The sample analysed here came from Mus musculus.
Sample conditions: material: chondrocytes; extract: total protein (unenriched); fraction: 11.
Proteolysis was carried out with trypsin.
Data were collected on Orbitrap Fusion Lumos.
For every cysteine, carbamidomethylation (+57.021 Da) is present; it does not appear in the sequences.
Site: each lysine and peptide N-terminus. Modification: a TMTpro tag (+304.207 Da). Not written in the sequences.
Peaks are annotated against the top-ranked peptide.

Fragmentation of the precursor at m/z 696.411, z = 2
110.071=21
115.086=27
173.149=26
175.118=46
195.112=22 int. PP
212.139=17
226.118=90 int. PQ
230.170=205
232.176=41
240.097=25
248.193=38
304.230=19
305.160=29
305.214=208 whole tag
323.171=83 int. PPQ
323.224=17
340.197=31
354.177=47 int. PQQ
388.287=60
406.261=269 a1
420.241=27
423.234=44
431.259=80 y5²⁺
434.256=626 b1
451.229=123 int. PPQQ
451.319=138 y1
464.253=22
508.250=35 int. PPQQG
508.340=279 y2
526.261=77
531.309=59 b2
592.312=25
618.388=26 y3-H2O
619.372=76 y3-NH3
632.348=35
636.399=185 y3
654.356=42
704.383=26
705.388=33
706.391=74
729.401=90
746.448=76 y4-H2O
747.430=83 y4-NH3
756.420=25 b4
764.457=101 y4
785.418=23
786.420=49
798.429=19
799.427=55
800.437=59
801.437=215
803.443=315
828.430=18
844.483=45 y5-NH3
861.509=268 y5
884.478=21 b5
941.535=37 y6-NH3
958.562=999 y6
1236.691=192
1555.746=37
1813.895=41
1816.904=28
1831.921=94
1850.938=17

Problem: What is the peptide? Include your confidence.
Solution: EPPQQGK
Match confidence: 99%
Alternative assignments: -

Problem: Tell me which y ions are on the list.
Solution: y1, y2, y3, y4, y5 and y6.

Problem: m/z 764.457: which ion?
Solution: The ion at m/z 764.457 is y4, corresponding to the last 4 residues (QQGK), charge 1+.